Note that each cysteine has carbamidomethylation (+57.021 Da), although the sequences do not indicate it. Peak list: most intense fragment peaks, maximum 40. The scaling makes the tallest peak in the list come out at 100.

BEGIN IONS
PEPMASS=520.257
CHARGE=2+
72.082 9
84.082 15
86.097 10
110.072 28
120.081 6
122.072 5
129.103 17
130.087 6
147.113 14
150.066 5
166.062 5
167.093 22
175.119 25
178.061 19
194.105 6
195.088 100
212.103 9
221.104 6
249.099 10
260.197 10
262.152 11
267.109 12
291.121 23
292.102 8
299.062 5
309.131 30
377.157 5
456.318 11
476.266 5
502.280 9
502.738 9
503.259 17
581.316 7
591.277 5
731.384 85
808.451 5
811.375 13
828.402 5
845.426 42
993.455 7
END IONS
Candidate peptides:
#1 GHNPNPTFR [0.90]
Modified residues: none
Bond coverage: 3 of 8
Organism: Streptomyces rimosus
Order not fixed by the main ion series: G1-H2, P4-F8
Assigned peaks: Imm-H (110.07), Imm-F (120.08), a2 (167.09), y1 (175.12), b2 (195.09), internal NP (212.10), b3-H2O (291.12), b3-NH3 (292.10), b3 (309.13), y4-H2O (502.28), y4-NH3 (503.26), y6 (731.38), y7-NH3 (828.40), y7 (845.43)

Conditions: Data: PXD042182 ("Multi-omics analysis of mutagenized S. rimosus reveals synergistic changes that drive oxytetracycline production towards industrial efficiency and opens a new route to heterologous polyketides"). The sample is from Streptomyces rimosus subsp. rimosus. The sample: material: cells. Enzymatic digestion was performed using trypsin. MS/MS acquired on Q Exactive HF. The peak lists were processed by MaxQuant, which moves fragments of known charge to their 1+ m/z.